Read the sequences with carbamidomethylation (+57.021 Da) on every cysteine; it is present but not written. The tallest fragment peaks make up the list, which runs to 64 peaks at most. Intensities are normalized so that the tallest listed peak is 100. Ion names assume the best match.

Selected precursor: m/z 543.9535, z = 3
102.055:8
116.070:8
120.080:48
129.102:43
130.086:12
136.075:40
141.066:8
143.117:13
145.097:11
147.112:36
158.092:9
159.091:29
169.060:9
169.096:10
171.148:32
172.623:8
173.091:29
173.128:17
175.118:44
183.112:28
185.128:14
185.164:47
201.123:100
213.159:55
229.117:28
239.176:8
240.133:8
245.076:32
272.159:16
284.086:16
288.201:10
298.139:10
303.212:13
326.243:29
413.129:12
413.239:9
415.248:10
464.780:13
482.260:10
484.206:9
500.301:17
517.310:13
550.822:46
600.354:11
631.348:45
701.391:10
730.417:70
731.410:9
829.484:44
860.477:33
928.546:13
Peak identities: y6 (730.417), y10^2+ (550.822), y5 (631.348), y7 (829.484), y1-H2O (129.102), y1 (147.112), y9^2+ (500.301), b3-H2O (284.086), int. VTA (272.159), y2 (303.212), y8^2+ (464.780), y4 (517.310), y8 (928.546), y1-NH3 (130.086), b4-H2O (413.129), y11^2+ (600.354), y7^2+ (415.248), b2-H2O (169.060), a1 (102.055)
Plausible peptides:
1) EGDEVTAVVVNVDRK 0.99
Mods: none
Chemical formula: C68H116N20O26
Theoretical neutral mass: 1628.8370 Da
Error: +1.0 ppm
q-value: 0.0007
Order not shown by the fragments: E1-E4, V12-D13

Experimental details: Protein cleavage by trypsin. Data were collected on Q Exactive HF.